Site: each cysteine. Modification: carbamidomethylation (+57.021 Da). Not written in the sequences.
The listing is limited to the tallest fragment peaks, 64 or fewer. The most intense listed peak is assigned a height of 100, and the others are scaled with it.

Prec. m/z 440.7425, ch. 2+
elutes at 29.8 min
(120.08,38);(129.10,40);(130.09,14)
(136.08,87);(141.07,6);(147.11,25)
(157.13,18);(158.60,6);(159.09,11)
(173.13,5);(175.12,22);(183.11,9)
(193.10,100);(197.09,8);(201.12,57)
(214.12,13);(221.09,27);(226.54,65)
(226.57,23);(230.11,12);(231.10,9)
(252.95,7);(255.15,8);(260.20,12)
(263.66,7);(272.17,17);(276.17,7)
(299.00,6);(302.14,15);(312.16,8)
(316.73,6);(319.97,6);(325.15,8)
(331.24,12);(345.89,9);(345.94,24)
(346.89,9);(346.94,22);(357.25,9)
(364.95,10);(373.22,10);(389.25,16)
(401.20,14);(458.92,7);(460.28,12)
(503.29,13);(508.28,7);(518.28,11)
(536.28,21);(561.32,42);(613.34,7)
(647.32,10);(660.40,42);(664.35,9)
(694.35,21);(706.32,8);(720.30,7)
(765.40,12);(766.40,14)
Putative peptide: GYVTEALK
Certainty: 0.99
Other candidates: none in contention
PTMs: none
Elemental formula: C40H65N9O13
Theoretical neutral mass: 879.4702 Da
Precursor mass error: +0.3 ppm
Matched intensity: 41%
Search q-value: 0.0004
Source protein: Glutathione S-transferase C-terminal-like protein (FOMPIDRAFT_160129, S8ENV8)
Neutral mass: 879.470 Da
Annotation: {"147.11": "y1", "260.20": "y2", "331.24": "y3", "460.28": "y4", "561.32": "y5", "660.40": "y6", "221.09": "b2", "129.10": "y1-H2O", "130.09": "y1-NH3", "193.10": "a2", "302.14": "TEA internal", "401.20": "VTEA internal", "136.08": "Imm-Y"}

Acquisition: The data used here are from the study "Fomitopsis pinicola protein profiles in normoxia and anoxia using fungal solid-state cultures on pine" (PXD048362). Material from Fomitopsis pinicola was analysed. The protease used was trypsin. Note that the instrument was Orbitrap Exploris 480.